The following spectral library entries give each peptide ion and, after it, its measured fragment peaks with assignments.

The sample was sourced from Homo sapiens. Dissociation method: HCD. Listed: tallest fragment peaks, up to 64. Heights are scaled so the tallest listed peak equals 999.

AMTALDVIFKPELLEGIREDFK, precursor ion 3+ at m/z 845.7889
110.071;62 / 120.081;207 Imm-F
127.086;384 / 129.102;481 y1-H2O+
130.086;66 y1-NH3+ / 136.076;115
138.721;58 / 143.080;83
145.097;77 internal TA-CO / 147.113;127 y1+
157.133;126 internal AL-CO / 159.091;77
163.724;56 / 173.092;81 internal TA
175.016;88 / 175.090;427 a2+
175.119;127 / 181.583;70
185.128;99 internal AL / 186.088;71
195.087;63 / 199.181;80
203.083;111 b2+ / 210.079;800
275.066;78 / 276.170;198 y2-H2O+
286.122;328 b3-H2O+ / 294.181;417 y2+
304.133;159 b3+ / 328.188;171 internal LDV
331.130;999 / 357.158;108 b4-H2O+
375.167;106 b4+ / 387.195;615
407.544;80 / 409.177;181
459.227;81 / 489.139;134
586.369;117 / 600.349;92
702.347;108 b7+ / 723.883;169
778.425;157 y13-H2O++ / 785.461;128
787.431;360 y13++ / 861.464;331
864.459;169 y7+ / 917.505;156 y15++
967.044;177 y16++ / 967.546;332 y16++ isotope
1024.557;468 y17++ / 1071.253;104
1081.093;174 y18++ / 1116.613;153 y19++
1121.585;151 b20++ / 1122.105;152
1167.649;347 / 1219.651;202 y10+
1286.664;111 / 1445.760;978 y12+
2180.550;124
Est. probability: 0.99